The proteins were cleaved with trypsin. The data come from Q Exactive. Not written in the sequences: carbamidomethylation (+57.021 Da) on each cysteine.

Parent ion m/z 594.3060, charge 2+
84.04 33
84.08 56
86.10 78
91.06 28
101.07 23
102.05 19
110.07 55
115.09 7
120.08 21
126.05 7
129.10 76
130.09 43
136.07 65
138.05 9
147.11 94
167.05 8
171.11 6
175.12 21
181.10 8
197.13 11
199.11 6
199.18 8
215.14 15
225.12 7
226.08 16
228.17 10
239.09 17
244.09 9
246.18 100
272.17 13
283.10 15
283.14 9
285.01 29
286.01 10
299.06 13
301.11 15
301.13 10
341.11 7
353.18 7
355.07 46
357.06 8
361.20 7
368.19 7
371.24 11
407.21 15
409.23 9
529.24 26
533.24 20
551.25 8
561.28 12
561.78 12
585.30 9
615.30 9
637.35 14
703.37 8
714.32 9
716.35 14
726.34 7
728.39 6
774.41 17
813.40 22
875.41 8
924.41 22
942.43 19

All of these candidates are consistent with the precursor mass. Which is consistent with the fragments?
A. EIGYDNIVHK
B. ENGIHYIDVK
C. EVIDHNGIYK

The answer is B.

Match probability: 0.99
Peak annotations:
ion	m/z
imm E-H2O	84.04
imm K-NH3	84.08
imm L/I	86.10
a1	102.05
imm H	110.07
y1-H2O	129.10
y1-NH3	130.09
imm Y	136.07
y1	147.11
int. GI	171.11
b2-H2O	226.08
y2-H2O	228.17
b2	244.09
y2	246.18
b3-H2O	283.10
b3	301.11
int. HY	301.13
y3	361.20
int. HYID	529.24
b5-H2O	533.24
b5	551.25
prec-H2O²⁺	585.30
y5	637.35
b6	714.32
y6	774.41
b8-H2O	924.41
b8	942.43